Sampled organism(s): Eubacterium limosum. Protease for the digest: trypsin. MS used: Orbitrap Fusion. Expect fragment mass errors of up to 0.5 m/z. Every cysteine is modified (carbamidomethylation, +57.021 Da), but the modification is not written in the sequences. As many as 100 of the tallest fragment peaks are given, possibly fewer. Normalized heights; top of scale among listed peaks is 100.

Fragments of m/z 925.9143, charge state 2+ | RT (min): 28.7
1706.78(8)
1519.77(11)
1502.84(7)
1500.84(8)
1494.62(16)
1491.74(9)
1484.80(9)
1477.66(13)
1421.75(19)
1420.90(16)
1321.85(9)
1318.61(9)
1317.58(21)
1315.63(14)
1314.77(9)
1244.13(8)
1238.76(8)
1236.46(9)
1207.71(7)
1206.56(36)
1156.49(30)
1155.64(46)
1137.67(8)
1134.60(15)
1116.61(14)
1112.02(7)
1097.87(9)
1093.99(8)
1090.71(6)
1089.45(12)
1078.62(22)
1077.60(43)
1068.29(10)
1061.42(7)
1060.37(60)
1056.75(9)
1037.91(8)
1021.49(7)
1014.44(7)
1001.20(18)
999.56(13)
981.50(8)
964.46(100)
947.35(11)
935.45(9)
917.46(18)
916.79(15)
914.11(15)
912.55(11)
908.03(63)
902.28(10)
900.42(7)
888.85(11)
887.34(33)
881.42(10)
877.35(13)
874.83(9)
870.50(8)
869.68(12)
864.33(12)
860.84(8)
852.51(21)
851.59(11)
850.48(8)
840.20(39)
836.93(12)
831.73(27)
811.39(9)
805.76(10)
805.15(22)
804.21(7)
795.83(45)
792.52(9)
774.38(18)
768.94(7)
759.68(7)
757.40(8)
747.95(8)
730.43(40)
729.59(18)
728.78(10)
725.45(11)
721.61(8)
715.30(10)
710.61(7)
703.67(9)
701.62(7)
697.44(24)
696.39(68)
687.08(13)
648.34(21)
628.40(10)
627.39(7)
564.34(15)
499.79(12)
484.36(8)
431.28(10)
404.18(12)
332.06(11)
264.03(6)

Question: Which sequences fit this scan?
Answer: TAALCQEINDSEWGEK, firm, 99%

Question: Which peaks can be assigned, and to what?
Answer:
  648.34 y5
  850.48 y7
  964.46 y8
  1077.60 y9
  1206.56 y10
  1494.62 y12
  747.95 y12^2+
  840.20 y14^2+
  774.38 b7
  887.34 b8
  1116.61 b10
  1317.58 y11-NH3
  1477.66 y12-NH3
  627.39 b6-H2O
  628.40 b6-NH3
  757.40 b7-NH3
  1315.63 b12-NH3
  1500.84 b13-H2O
  1078.62 y9 isotope
  1207.71 y10 isotope
  1318.61 y11-NH3 isotope

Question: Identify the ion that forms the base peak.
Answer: m/z 964.46 = y8; the last 8 residues (NDSEWGEK), charge 1+.

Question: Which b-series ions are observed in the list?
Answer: b7, b8 and b10.